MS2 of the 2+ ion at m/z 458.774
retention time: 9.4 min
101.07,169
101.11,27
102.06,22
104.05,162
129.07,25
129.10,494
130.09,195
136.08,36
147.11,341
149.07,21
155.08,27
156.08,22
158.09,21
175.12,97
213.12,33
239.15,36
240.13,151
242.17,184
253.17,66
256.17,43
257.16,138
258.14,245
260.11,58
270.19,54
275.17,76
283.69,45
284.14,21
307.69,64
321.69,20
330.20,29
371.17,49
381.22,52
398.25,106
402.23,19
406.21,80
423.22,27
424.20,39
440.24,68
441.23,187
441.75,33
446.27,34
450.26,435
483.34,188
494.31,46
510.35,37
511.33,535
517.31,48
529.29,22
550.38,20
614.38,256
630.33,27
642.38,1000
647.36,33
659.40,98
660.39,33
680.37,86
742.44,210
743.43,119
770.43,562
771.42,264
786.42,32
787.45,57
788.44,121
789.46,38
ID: LRQIMQK (confidence 0.99)
Modifications: none | Formula: C39H73N13O10S | Theoretical neutral mass: 915.5324 Da | Share of listed intensity explained: 72% | Bonds covered: 6 of 6 | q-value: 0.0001 | From protein: Ribonuclease G (Amuc_0541, B2UP09) | Position in protein: 165-171 | Species: Akkermansia muciniphila | Neutral mass: 915.533 Da | Stretches of unproven order: none
Matched peaks: y1 = 147.11, y2 = 275.17, y3 = 406.21, y5 = 647.36, y6(2+) = 402.23, b2 = 270.19, b3 = 398.25, b4 = 511.33, b4(2+) = 256.17, b5 = 642.38, b5(2+) = 321.69, b6 = 770.43, y1-18 = 129.10, y1-17 = 130.09, y2-18 = 257.16, y2-17 = 258.14, y5-17 = 630.33, y6-17 = 786.42, b2-17 = 253.17, b3-17 = 381.22, b4-17 = 494.31, a4 = 483.34, a5 = 614.38, a6 = 742.44, precursor-17(2+) = 450.26, int MQ = 260.11, imm Q = 101.07, imm K = 101.11, imm M = 104.05

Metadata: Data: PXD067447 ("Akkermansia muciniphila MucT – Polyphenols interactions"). Material from Akkermansia muciniphila ATCC BAA-835 was analysed. Recorded for this sample: strain: MucT (ATCC BAA-835); material: cells; medium: basal medium; treatment: vehicle control; time: 12 h. The peptides result from digestion with trypsin. These are HCD spectra acquired on Orbitrap Exploris 480.